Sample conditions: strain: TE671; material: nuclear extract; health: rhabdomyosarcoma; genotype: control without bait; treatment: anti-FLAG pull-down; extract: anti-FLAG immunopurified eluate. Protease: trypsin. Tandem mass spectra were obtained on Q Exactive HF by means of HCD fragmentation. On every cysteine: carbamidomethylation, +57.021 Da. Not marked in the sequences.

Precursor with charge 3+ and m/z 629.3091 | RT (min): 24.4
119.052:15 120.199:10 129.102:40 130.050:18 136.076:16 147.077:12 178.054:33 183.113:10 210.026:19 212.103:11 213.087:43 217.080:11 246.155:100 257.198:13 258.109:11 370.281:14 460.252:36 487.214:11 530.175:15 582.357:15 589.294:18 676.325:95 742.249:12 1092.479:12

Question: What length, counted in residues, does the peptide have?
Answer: Residues: 17.

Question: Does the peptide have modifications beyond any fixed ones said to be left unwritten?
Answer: No modification to report.

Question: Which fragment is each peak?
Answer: y2 (246.16); y4 (460.25); y5 (589.29); y6 (676.33); y10 (1092.48); b2 (257.20); b2^2+ (129.10); b3 (370.28); b5 (582.36); PD internal (213.09); PDSDD internal (530.18)

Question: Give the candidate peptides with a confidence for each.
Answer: KKIPDPDSDDVSEVDAR (confident, 99%)

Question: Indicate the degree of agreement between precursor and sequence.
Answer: Calculated m/z: 629.3094; error: -0.5 ppm.

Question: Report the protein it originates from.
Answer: SWI/SNF-related matrix-associated actin-dependent regulator of chromatin subfamily A member 4 (SMARCA4, P51532), residues 688 to 704.